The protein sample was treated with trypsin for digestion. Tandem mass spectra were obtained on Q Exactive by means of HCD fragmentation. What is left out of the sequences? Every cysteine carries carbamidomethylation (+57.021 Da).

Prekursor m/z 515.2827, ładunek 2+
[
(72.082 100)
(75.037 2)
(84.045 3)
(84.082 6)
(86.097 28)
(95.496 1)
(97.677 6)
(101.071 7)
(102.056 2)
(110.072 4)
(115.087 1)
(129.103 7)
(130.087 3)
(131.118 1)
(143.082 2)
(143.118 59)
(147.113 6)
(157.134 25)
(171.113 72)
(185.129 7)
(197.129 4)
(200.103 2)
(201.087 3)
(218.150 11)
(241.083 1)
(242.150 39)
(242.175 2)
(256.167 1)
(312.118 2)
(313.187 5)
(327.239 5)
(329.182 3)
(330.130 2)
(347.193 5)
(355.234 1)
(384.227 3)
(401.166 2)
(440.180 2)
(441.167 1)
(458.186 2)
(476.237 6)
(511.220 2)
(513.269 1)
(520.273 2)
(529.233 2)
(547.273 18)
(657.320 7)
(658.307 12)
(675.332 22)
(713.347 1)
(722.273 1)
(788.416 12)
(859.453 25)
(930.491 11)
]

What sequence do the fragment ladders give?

Precursor record: m/z 515.2827 | charge 2+ | neutral mass 1028.551 Da.

The y-ion series, read from the C-terminus, with a start of 19.018 (water plus a proton):
y1 147.113: +128.095 = K
y2 218.150: +71.037 = A
y3 347.193: +129.043 = E
y4 476.237: +129.044 = E
y5 547.273: +71.036 = A
y6 675.332: +128.059 = Q
y7 788.416: +113.084 = L/I
y8 859.453: +71.037 = A
y9 930.491: +71.038 = A
Beyond the last y ion, up to the whole peptide (MH+): 99.07 = V

b ladder (N-terminus first), start = proton (1.007):
b2 171.113: +170.106 = possibly A + V, or G + L/I (order not shown)
b3 242.150: +71.037 = A
b4 355.234: +113.084 = L/I

Peptide match VAAIQAEEAK; calc. mass 1028.550 Da. Note that the steps do not separate L from I.

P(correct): 99%
Ions assigned:
72.082	immonium V
84.045	immonium E-18
84.082	immonium K-17
86.097	immonium L/I
101.071	immonium Q
102.056	immonium E
115.087	AA-28 internal
129.103	y1-18
130.087	y1-17
143.082	AA internal
143.118	a2
147.113	y1
157.134	AI-28 internal
171.113	b2
185.129	AI internal
200.103	QA internal
201.087	AE internal
218.150	y2
242.150	b3
256.167	AAI internal
312.118	AEE-18 internal
313.187	AIQ internal
327.239	a4
329.182	y3-18
330.130	AEE internal
347.193	y3
355.234	b4
384.227	AAIQ internal
401.166	AEEA internal
458.186	QAEE internal
476.237	y4
547.273	y5
657.320	y6-18
658.307	y6-17
675.332	y6
788.416	y7
859.453	y8
930.491	y9